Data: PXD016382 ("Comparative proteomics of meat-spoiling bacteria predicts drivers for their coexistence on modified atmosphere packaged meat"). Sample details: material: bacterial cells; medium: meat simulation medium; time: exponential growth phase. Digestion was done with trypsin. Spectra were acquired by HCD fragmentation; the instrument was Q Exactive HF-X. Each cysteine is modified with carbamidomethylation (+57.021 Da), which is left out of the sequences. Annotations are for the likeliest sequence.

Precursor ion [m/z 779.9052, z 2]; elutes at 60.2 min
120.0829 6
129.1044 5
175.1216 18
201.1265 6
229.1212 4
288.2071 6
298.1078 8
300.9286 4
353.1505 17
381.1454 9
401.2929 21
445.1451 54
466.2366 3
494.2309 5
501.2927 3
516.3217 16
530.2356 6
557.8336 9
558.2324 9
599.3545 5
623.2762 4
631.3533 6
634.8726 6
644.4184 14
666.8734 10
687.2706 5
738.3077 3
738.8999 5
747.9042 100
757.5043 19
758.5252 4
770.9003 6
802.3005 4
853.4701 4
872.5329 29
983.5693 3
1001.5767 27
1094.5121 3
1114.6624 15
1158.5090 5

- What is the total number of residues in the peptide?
  13 residues in total.

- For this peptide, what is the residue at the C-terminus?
  It is arginine (R).

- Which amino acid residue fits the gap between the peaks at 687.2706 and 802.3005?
  Gap: 115.0299 | Match: aspartate (D) | Residue mass: 115.0269

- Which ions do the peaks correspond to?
  175.1216 [y1+ +R], 288.2071 [y2+ +L], 401.2929 [y3+ +L], 516.3217 [y4+ +D], 644.4184 [y5+ +K], 757.5043 [y6+ +L], 872.5329 [y7+ +D], 1001.5767 [y8+ +E], 501.2927 [y8++], 1114.6624 [y9+ +L], 557.8336 [y9++], 631.3533 [y10++ +M[+15.9949]], 666.8734 [y11++ +A], 298.1078 [b3+ +[-17.0265]-QDA], 445.1451 [b4+ +M[+15.9949]], 558.2324 [b5+ +L], 687.2706 [b6+ +E], 802.3005 [b7+ +D], 1158.5090 [b10+ +LKD], 983.5693 [y8-H2O+], 599.3545 [y10-CH4SO++], 634.8726 [y11-CH4SO++], 381.1454 [b4-CH4SO+], 494.2309 [b5-CH4SO+], 623.2762 [b6-CH4SO+], 738.3077 [b7-CH4SO+], 1094.5121 [b10-CH4SO+], 530.2356 [a5+], 747.9042 [prec-CH4SO++], 770.9003 [prec-H2O++], 201.1265 [DL-CO internal], 229.1212 [DL internal]

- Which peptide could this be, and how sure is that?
  [-17.0265]-QDAM[+15.9949]LEDLKDLLR (99%)

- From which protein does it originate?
  Putative promiscuous peptidase/deacylase (BTBSAS_100030, A0A2X0S351, Brochothrix thermosphacta), residues 14 to 26 (not unique: other genes encoding it, 1).

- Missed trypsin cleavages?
  Yes; the enzyme missed 1, after K9.

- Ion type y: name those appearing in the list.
  y1, y2, y3, y4, y5, y6, y7, y8, y9, y10 and y11.